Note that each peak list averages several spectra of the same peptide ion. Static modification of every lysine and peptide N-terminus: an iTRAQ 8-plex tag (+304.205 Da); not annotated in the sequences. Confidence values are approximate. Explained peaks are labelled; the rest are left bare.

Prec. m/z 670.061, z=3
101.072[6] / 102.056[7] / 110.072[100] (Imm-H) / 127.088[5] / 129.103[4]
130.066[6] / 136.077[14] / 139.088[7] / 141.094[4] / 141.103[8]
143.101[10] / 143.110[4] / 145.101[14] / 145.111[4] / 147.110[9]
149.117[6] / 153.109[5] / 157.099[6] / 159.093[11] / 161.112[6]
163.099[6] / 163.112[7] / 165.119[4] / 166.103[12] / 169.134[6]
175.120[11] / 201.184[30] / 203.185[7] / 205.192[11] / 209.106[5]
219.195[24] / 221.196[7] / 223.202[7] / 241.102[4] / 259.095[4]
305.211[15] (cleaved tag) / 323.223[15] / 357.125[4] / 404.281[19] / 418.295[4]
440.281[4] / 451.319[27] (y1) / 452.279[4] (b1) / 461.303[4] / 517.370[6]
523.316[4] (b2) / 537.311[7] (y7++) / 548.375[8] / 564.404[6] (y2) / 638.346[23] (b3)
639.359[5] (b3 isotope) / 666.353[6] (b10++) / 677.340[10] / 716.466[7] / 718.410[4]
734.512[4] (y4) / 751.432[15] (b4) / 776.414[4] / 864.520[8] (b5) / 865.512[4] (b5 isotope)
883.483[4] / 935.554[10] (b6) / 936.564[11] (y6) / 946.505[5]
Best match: FADLLAHSDGLIK
Confidence: 99%
Modifications: only the fixed ones
Monoisotopic mass: 2007.1614 Da
Intensity explained: 40%
Bonds covered: 11 of 12
Order taken from the database: S8-D9

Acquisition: Biological source: Escherichia coli. The data were collected using HCD fragmentation.